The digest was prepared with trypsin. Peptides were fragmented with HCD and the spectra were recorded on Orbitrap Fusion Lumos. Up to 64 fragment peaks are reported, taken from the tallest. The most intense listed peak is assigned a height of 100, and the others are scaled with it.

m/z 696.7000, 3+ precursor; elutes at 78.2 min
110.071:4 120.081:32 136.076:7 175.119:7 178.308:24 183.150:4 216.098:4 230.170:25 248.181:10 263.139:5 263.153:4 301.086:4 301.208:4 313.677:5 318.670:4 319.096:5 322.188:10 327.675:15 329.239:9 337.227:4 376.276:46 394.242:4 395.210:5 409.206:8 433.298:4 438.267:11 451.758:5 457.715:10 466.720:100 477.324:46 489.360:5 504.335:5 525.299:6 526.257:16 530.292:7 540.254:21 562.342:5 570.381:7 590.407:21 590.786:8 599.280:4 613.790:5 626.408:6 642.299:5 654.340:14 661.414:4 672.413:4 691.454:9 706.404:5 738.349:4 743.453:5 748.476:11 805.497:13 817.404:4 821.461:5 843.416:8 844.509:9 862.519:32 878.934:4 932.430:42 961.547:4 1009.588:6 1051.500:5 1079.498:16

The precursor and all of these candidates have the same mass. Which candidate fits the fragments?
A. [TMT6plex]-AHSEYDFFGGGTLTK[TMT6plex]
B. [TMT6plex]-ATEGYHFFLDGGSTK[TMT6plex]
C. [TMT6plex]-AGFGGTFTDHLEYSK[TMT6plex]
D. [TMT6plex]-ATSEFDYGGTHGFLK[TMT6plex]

Choice A, [TMT6plex]-AHSEYDFFGGGTLTK[TMT6plex]. Match counts for b and y ions: 22 for A, 3 for B, 2 for C and 3 for D.

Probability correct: 0.99
Peak identities: 466.720: b6++; 477.324: y2; 376.276: y1; 932.430: b6; 862.519: y7; 120.081: F immonium; 230.170: whole tag; 540.254: b7++; 590.407: y3; 1079.498: b7; 327.675: b4++; 654.340: b4; 805.497: y6; 748.476: y5; 438.267: b2; 457.715: b6-H2O++; 844.509: y7-H2O; 691.454: y4; 409.206: b5++; 136.076: Y immonium; 525.299: b3; 1009.588: y8; 613.790: b8++; 1051.500: a7; 642.299: b9++; 817.404: b5; 301.208: b1; 263.153: b3++; 318.670: b4-H2O++; 337.227: y4-H2O++; 216.098: internal GGT; 110.071: H immonium